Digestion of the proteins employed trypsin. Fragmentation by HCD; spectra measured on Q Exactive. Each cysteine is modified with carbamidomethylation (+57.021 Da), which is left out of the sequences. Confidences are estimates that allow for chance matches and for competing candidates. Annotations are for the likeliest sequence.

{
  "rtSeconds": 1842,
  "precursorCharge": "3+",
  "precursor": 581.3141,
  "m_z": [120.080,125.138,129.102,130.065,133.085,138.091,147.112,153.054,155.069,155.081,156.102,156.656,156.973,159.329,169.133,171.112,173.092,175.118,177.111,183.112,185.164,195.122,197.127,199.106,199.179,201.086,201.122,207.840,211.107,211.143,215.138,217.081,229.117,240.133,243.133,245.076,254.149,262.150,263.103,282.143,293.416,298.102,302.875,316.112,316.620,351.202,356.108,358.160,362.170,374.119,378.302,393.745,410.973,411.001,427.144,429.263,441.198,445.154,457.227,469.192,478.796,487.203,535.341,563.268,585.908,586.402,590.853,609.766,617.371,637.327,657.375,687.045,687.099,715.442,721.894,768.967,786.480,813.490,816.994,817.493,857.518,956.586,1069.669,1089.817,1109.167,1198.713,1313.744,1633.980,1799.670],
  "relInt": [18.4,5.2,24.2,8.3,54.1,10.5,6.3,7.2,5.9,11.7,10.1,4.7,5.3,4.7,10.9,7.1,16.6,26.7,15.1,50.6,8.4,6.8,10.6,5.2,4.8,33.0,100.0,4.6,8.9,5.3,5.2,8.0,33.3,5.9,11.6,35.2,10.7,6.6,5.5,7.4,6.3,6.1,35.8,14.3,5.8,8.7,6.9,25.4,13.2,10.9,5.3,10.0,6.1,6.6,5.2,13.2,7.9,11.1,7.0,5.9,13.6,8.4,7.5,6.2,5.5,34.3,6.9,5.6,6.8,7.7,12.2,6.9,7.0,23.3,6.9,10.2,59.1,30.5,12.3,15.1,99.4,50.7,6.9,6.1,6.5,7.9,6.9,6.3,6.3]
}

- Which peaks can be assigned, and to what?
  {"171.11": "int(VA)", "173.09": "int(AE-CO)", "175.12": "y(1)", "201.09": "int(AE)", "201.12": "a(2)", "211.11": "b(2)-H2O", "215.14": "int(EL-CO)", "217.08": "int(ED-CO)", "229.12": "b(2)", "243.13": "int(EL)", "245.08": "int(ED)", "282.14": "b(3)-H2O", "298.10": "int(AED-H2O)", "316.11": "int(AED)", "356.11": "int(EDE-H2O)", "358.16": "int(DEL)", "374.12": "int(EDE)", "393.75": "y(7)^2", "429.26": "y(8)^2", "445.15": "int(AEDE)", "457.23": "int(DELV)", "478.80": "y(9)^2", "487.20": "int(EDEL)", "535.34": "y(10)^2", "586.40": "y(5)", "590.85": "y(11)-H2O^2", "657.38": "y(12)^2", "715.44": "y(6)", "721.89": "y(13)^2", "786.48": "y(7)", "857.52": "y(8)", "956.59": "y(9)", "1069.67": "y(10)", "1198.71": "y(11)", "1313.74": "y(12)"}

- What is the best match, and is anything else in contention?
  EVAEDELVAAEGLLKR
Est. probability: 99%

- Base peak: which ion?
  m/z 201.122 is a(2): the first 2 residues (EV), charge 1+, minus CO.

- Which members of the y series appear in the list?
  y1, y5, y6, y7, y8, y9, y10, y11, y12 and y13.

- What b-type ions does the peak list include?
  b2.

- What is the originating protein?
  Laminin subunit alpha-2 (Lama2, Q60675), residues 1734 to 1749.